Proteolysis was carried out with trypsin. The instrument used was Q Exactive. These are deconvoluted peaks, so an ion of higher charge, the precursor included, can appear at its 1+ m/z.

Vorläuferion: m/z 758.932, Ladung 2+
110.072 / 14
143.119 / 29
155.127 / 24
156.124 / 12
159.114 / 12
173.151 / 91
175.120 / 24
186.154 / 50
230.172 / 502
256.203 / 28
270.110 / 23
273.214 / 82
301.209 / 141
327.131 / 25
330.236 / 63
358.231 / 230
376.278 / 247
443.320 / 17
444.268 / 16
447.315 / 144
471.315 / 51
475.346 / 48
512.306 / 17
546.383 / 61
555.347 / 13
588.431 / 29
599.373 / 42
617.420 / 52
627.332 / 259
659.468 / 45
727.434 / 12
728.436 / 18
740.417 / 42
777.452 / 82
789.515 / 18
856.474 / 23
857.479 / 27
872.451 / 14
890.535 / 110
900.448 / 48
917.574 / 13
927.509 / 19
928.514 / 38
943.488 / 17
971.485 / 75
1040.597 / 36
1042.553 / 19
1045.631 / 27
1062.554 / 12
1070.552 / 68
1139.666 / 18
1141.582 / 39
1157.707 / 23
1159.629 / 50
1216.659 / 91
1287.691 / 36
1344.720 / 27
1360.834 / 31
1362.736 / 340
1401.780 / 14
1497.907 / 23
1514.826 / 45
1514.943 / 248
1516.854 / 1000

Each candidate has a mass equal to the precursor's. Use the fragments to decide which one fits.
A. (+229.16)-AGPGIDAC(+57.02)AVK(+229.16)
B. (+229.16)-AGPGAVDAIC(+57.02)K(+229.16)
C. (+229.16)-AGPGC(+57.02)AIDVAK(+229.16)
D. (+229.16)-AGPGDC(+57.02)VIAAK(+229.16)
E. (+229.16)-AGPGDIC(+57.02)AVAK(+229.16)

The peptide is (+229.16)-AGPGDIC(+57.02)AVAK(+229.16) (E).

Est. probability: 0.99
Annotation:
m/z 376.278: y1 +K(+229.16)
m/z 447.315: y2 +A
m/z 546.383: y3 +V
m/z 617.420: y4 +A
m/z 777.452: y5 +C(+57.02)
m/z 890.535: y6 +I
m/z 1159.629: y9 +PGD
m/z 1216.659: y10 +G
m/z 301.209: b1 +(+229.16)-A
m/z 358.231: b2 +G
m/z 512.306: b4 +PG
m/z 627.332: b5 +D
m/z 740.417: b6 +I
m/z 900.448: b7 +C(+57.02)
m/z 971.485: b8 +A
m/z 1070.552: b9 +V
m/z 1141.582: b10 +A
m/z 273.214: a1
m/z 330.236: a2
m/z 872.451: a7
m/z 943.488: a8
m/z 1042.553: a9
m/z 1516.854: prec
m/z 270.110: int(PGD)
m/z 327.131: int(GPGD)
m/z 230.172: whole tag